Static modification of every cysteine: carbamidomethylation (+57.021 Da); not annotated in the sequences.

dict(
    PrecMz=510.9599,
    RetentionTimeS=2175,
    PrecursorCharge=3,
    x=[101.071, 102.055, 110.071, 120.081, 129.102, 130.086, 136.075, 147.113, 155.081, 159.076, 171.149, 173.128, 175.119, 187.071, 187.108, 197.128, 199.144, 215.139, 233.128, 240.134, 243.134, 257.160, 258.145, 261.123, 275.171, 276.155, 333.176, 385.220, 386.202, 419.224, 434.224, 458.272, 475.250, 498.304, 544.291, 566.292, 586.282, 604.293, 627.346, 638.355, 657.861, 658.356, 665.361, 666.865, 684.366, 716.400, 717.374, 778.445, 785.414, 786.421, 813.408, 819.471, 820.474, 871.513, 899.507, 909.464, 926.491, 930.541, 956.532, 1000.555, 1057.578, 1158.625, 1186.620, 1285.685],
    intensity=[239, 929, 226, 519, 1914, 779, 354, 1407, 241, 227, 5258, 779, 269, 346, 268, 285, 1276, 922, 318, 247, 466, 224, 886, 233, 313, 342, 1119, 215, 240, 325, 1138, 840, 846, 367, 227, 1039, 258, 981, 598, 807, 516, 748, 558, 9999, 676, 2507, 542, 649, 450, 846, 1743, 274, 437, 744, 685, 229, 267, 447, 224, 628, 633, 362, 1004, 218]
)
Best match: VVGPIRFTNITGEK
Probability correct: 99%
Not ruled out: n/a
Modified residues: none; Molecular formula: C69H115N19O20; Theoretical neutral mass: 1529.8566 Da; Precursor error: +0.8 ppm; Explained intensity: 62%; Bond coverage: 8 of 13; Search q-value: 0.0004; Organism: Homo sapiens
Labelled peaks:
mz,ion
102.055,immonium E
120.081,immonium F
129.102,y1-H2O
130.086,y1-NH3
147.113,y1
155.081,int GP
159.076,int TG
171.149,a2
187.071,int GE
197.128,int IT-H2O
199.144,b2
215.139,int IT
258.145,y2-H2O
276.155,y2
333.176,y3
386.202,int NITG
434.224,y4
638.355,y11^2
657.861,y12-H2O^2
658.356,y12-NH3^2
666.865,y12^2
684.366,b13-NH3^2
716.400,y13^2
909.464,y8
Further peaks fit a co-eluting peptide: VRELEGELEAEQK, charge 3, m/z 510.60; its peaks: y2 275.171, b3 385.220, y4 475.250, b4 498.304, y5 604.293, b5 627.346, y6 717.374, b7 813.408, b8 926.491

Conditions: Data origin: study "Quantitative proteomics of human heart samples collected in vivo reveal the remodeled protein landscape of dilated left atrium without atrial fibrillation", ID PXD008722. Sample source (organism): Homo sapiens. Experimental condition: material: right atrium biopsy; clinical group: mitral valve regurgitation; fraction: 6. Digestion of the proteins employed trypsin. Precursors were fragmented using HCD; instrument: Q Exactive.